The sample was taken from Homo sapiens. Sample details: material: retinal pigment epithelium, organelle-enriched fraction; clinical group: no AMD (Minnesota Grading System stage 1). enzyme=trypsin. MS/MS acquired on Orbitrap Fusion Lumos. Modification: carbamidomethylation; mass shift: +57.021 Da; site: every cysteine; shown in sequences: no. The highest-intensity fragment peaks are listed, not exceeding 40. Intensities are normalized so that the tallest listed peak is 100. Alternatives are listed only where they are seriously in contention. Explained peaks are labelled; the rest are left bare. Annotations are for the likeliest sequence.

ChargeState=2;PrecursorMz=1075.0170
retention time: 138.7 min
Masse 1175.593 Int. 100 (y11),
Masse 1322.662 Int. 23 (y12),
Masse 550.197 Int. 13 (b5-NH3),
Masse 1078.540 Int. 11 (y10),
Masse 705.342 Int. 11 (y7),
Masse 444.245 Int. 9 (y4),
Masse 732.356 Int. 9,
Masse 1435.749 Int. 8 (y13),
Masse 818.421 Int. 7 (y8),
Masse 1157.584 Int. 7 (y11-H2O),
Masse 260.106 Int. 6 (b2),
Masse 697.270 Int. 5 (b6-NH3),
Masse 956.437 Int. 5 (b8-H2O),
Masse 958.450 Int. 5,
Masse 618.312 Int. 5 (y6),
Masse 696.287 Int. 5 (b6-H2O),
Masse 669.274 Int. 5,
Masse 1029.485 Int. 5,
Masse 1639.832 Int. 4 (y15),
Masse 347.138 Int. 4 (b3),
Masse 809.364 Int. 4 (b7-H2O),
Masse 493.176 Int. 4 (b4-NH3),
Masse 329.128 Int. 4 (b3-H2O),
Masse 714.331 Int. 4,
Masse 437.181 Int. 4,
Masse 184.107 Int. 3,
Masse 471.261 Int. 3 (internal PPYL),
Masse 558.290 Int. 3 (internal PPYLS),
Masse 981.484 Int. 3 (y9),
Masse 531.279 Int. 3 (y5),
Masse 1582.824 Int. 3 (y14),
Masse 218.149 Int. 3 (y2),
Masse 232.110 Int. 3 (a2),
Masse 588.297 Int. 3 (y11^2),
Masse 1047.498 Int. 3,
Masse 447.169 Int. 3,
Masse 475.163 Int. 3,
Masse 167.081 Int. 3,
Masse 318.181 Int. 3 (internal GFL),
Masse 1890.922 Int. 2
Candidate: QMSYGFLFPPYLSSSPEAK 0.99
Modifications: none
Elemental formula: C101H145N21O29S
Calculated mass: 2148.0238 Da
Explained intensity: 85%
Cleavages seen: 15 of 18
From protein: Autotaxin (ENPP2, Q13822)
Protein positions: 675-693
Organism: Homo sapiens
Order not fixed by the main ion series: Q1-M2, P16-E17, A18-K19